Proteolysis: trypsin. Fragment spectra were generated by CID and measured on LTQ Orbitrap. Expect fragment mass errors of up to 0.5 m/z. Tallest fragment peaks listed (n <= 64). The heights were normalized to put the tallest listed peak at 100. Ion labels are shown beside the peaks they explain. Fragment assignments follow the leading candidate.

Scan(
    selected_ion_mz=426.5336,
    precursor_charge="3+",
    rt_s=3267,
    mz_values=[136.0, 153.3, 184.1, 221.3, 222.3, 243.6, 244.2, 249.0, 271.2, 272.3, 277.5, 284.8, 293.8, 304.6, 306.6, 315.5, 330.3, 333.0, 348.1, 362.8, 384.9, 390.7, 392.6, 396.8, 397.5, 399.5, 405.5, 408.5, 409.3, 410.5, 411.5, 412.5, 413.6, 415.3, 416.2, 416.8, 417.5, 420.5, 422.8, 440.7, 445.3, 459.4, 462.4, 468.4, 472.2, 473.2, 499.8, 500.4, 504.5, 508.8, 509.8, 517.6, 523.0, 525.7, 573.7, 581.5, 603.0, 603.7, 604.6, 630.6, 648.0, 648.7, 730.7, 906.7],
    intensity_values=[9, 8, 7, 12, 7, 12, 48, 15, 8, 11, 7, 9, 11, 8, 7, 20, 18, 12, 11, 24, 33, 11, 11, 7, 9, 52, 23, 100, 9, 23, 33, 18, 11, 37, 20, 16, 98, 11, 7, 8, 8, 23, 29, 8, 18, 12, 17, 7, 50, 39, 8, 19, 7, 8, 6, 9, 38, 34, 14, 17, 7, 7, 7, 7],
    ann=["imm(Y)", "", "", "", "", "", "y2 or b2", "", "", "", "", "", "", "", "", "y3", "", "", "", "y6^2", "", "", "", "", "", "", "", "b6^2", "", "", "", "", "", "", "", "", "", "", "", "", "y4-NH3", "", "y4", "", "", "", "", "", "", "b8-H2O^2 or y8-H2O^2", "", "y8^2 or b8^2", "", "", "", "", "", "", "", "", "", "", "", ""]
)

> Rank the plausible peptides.
KDYFDM(+15.99)FAPK
Assignment confidence: 0.85
Alternative assignments: other 0.15

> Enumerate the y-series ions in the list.
y3, y4 and y6.

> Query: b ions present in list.
b6.

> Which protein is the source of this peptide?
Paxillin (PXN, P49023), residues 466 to 475.